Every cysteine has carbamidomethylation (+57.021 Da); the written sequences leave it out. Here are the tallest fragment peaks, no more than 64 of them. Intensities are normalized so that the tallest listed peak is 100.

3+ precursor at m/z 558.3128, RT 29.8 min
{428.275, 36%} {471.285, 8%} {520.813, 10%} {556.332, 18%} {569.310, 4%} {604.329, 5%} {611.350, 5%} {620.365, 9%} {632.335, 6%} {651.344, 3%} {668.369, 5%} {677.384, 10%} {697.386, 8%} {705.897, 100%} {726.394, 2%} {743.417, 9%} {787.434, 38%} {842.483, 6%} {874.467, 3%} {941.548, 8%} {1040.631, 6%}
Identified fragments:
- y13²⁺, 705.897
- y14²⁺, 787.434
- y3, 428.275
- y10²⁺, 556.332
- y9²⁺, 520.813
- y12²⁺, 677.384
- y11²⁺, 620.365
- y6, 743.417
- y13-NH3²⁺, 697.386
- y8, 941.548
- y8²⁺, 471.285
- y9, 1040.631
- y7, 842.483
- y11-H2O²⁺, 611.350
- y12-H2O²⁺, 668.369
- y6-NH3, 726.394
Call: VYGNQAVVVSIDPRR, near certain
PTMs: none
Calculated monoisotopic mass: 1671.9057 Da
Precursor mass error: +6.5 ppm
Intensity explained: 93%
Cleavages seen: 10 of 14
Precursor neutral mass: 1671.917 Da

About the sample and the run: The sample under study is from Arabidopsis thaliana. Sample details: strain: Col-0; time: 2.5 weeks growth; medium: soil, 16 hour photoperiod. Peptides were generated by digestion with trypsin. The measurements were made on Q Exactive.